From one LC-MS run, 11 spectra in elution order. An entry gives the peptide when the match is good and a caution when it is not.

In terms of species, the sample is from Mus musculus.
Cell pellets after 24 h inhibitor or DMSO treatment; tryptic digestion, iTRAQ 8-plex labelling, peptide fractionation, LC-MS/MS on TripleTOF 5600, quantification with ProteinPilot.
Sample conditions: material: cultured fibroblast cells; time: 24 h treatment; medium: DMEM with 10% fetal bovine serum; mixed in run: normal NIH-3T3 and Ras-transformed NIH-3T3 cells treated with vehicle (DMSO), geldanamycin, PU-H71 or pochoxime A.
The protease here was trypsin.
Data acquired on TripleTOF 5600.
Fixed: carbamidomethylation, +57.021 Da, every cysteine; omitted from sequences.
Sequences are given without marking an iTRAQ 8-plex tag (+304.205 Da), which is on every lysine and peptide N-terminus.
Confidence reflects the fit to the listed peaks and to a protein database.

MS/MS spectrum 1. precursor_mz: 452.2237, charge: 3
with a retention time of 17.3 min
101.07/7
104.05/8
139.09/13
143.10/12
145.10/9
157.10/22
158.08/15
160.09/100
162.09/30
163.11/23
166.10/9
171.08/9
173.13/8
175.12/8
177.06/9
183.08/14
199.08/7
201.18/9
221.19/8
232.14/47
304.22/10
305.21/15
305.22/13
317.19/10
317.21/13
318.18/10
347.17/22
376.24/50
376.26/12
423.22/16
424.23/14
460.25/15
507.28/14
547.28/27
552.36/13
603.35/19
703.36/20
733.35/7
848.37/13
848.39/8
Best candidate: MEGGEVTGDR
Probability correct: 0.90
Mass error: -0.6 ppm
Annotation:
104.05,M immonium
175.12,y1
305.21,intact tag
347.17,y3
547.28,y5
733.35,y7

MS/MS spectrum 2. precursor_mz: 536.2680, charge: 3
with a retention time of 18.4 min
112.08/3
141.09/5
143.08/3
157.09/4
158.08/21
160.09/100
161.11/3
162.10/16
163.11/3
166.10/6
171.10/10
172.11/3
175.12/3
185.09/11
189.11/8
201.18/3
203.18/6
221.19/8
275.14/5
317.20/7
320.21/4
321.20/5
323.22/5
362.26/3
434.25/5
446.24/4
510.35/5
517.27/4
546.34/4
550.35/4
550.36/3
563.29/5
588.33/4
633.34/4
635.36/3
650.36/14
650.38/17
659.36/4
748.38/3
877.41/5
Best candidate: EEAGGEAAAAAAER
Probability correct: 0.90
Mass error: -4.9 ppm
Annotation:
175.12,y1
434.25,b1
446.24,y4
517.27,y5
563.29,b2
659.36,y7
748.38,b5
877.41,b6

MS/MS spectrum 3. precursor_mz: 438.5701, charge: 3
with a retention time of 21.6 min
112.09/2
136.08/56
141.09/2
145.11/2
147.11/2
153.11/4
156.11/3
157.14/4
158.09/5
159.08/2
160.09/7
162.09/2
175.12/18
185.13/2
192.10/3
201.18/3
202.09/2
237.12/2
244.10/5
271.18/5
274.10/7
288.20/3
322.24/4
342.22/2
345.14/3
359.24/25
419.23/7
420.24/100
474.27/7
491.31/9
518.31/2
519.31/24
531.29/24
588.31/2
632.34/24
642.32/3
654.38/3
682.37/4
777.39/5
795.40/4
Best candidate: DVYTGDALR
Probability correct: 0.99
Mass error: -3.4 ppm
Annotation:
112.09,R-NH3 immonium
136.08,Y immonium
157.14,int(AL-CO)
158.09,y1-NH3
159.08,int(TG)
175.12,y1
185.13,int(AL)
244.10,int(GDA)
271.18,y2-NH3
274.10,int(TGD)
288.20,y2
342.22,y3-NH3
345.14,int(TGDA)
359.24,y3
420.24,b1
474.27,y4
491.31,a2
519.31,b2
531.29,y5
632.34,y6
654.38,a3
682.37,b3
777.39,y7-H2O
795.40,y7

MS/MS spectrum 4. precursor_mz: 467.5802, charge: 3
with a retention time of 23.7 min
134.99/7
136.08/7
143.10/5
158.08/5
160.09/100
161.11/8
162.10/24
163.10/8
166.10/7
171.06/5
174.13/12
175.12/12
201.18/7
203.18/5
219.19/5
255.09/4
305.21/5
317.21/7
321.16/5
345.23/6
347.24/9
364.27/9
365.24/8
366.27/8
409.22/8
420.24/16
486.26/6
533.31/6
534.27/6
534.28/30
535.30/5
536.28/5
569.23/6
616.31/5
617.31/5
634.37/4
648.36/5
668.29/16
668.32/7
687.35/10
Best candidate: LDTVGSDAYR
Probability correct: 0.90
Mass error: -4.4 ppm
Annotation:
136.08,Y immonium
175.12,y1
305.21,intact tag
409.22,y3
533.31,b2
634.37,b3
668.29,y6

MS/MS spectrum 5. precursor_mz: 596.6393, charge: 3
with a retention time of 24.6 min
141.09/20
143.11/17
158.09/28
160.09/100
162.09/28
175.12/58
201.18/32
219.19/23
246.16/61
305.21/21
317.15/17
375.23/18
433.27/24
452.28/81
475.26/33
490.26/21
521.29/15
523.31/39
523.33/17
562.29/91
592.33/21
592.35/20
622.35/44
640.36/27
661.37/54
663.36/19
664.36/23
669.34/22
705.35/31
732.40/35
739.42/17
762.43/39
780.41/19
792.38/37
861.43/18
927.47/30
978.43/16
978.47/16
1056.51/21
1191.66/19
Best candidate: FASTSEEAVSAQTR
Probability correct: 0.99
Mass error: -2.4 ppm
Annotation:
158.09,y1-NH3
175.12,y1
305.21,intact tag
452.28,b1
475.26,y4
523.31,b2
562.29,y5
592.35,b3-H2O
661.37,y6
732.40,y7
780.41,b5-H2O
861.43,y8
927.47,b6
1056.51,b7
Likely also present: FSTVAGESGSADTVR (3+, m/z 596.64): y3 375.23, y4 490.26, b3 640.36, y7 705.35, y8 792.38

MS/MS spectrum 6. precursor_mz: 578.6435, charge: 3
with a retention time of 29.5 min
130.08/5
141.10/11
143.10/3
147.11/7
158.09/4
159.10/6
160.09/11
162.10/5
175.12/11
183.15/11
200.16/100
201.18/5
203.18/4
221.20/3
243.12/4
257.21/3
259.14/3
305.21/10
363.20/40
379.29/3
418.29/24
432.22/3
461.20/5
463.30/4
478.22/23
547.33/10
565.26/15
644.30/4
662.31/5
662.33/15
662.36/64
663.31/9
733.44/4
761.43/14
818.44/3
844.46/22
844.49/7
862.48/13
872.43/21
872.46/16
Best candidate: IEDVTPIPSDSTR
Probability correct: 0.99
Mass error: -3.6 ppm
Annotation:
158.09,y1-NH3
175.12,y1
259.14,y2-NH3
305.21,intact tag
363.20,y3
418.29,b1
461.20,y4-NH3
478.22,y4
547.33,b2
565.26,y5
644.30,y6-H2O
662.31,y6
662.36,b3
733.44,a4
761.43,b4
844.46,b5-H2O
862.48,b5
872.46,y8

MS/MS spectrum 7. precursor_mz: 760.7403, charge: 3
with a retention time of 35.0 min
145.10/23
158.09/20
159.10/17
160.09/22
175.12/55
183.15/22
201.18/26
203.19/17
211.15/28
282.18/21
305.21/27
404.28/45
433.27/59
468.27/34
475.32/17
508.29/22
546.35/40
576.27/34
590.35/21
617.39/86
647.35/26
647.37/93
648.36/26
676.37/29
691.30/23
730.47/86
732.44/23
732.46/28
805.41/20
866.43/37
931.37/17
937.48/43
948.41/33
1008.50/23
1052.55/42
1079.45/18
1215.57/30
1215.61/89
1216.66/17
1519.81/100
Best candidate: QLALPTSEQAATQESVFR
Probability correct: 0.99
Mass error: -3.2 ppm
Annotation:
158.09,y1-NH3
175.12,y1
282.18,int(ALP)
305.21,intact tag
433.27,b1
508.29,y4
546.35,b2
617.39,b3
730.47,b4
866.43,y7
937.48,y8
1008.50,y9

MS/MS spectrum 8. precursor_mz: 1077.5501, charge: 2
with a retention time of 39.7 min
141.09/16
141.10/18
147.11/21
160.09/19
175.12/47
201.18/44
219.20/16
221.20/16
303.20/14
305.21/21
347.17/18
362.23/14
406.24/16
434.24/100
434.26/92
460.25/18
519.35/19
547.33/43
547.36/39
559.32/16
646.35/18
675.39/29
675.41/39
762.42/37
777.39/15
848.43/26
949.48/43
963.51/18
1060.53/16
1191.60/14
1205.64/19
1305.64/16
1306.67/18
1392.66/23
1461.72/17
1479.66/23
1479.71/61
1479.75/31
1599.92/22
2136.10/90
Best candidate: EIQSSNLETAMSVIGDR
Probability correct: 0.99
Mass error: -3.9 ppm
Annotation:
175.12,y1
305.21,intact tag
347.17,y3
434.26,b1
460.25,y4
519.35,a2
547.33,b2
559.32,y5
646.35,y6
675.41,b3
762.42,b4
777.39,y7
848.43,y8
949.48,y9
963.51,b6
1191.60,y11
1205.64,b8
1305.64,y12
1306.67,b9
1479.71,y14

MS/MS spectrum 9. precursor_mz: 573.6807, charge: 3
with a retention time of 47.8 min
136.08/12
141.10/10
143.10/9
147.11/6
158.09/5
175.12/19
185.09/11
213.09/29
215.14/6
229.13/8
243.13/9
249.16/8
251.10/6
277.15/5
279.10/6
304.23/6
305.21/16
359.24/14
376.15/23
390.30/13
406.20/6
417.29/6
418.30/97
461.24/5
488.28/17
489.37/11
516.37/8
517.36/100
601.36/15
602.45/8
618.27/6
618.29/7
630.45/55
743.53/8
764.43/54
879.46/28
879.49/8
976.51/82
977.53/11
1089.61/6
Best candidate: IVILPDYLEIAR
Probability correct: 0.99
Mass error: -4.8 ppm
Annotation:
136.08,Y immonium
158.09,y1-NH3
175.12,y1
185.09,int(PD-CO)
213.09,int(PD)
215.14,int(LE-CO)
229.13,y2-NH3
243.13,int(LE)
249.16,int(YL-CO)
251.10,int(DY-CO)
277.15,int(YL)
279.10,int(DY)
359.24,y3
376.15,int(PDY)
390.30,a1
406.20,int(YLE)
418.30,b1
488.28,y4
489.37,a2
517.36,b2
601.36,y5
602.45,a3
630.45,b3
743.53,b4
764.43,y6
879.46,y7
976.51,y8

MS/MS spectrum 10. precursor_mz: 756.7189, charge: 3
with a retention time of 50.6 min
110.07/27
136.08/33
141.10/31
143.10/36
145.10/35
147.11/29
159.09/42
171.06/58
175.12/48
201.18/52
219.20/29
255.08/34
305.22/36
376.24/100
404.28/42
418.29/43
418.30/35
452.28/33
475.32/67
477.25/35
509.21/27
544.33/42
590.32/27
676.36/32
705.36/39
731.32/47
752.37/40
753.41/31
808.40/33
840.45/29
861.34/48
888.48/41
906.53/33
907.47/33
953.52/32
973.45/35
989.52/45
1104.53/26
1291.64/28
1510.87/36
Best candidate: FAGGDYTTTIEAFISASGR
Probability correct: 0.90
Mass error: -1.2 ppm
Annotation:
136.08,Y immonium
175.12,y1
452.28,b1
477.25,y5
590.32,y6
752.37,b5

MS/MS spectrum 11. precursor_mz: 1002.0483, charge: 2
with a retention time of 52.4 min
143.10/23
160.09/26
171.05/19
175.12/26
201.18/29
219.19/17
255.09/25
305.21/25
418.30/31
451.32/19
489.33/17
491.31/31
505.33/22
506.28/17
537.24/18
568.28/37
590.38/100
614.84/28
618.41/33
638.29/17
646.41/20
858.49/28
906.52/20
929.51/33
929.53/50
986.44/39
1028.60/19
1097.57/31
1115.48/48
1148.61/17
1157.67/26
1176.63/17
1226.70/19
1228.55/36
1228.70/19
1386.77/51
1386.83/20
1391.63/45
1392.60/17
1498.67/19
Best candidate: NSSLTVPMFLSLFSR
Probability correct: 0.60
Annotation:
175.12,y1
506.28,b2
906.52,b6
1097.57,y9